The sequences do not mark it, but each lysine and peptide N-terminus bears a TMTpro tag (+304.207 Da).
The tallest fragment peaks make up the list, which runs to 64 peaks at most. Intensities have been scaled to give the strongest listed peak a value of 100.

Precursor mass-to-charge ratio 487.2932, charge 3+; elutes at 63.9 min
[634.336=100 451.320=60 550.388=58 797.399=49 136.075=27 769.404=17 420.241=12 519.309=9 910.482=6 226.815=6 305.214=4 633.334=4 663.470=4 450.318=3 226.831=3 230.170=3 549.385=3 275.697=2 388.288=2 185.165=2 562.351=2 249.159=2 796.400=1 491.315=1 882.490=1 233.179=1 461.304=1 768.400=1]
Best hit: DVDYIVK (confidence 0.98)
Calculated mass: 1458.8579 Da | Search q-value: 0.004 | Precursor neutral mass: 1458.858 Da | Order not shown by the fragments: none
Annotation:
imm(Y) 136.075
y2++ 275.697
whole tag 305.214
b1 420.241
y1 451.320
a2 491.315
b2 519.309
y2 550.388
b3 634.336
y3 663.470
a4 769.404
b4 797.399
a5 882.490
b5 910.482

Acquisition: Protein cleavage by trypsin. Mass spectrometer: Orbitrap Fusion Lumos.